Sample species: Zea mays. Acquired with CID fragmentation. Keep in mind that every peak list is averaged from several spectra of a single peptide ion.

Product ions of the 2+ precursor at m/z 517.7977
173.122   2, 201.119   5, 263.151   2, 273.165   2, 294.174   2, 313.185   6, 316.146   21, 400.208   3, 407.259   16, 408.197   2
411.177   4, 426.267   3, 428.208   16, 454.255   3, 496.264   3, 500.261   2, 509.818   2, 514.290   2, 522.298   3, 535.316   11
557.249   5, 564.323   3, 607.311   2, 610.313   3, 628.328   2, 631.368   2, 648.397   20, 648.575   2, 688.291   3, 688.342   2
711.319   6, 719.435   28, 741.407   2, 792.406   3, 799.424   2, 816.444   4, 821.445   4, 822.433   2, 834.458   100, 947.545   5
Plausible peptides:
1. SLDALQIFK (very strong, 99%)
Mods: none
Elemental formula: C48H79N11O14
Monoisotopic mass: 1033.5808 Da
Peak labels: 173.12 a2, 201.12 b2, 294.17 y2, 313.19 internal ALQ, 316.15 b3, 407.26 y3, 426.27 internal ALQI, 428.21 internal DALQ, 500.26 b5, 535.32 y4, 610.31 b6-H2O, 628.33 b6, 631.37 y5-NH3, 648.40 y5, 719.44 y6, 741.41 b7, 816.44 y7-H2O, 834.46 y7, 947.55 y8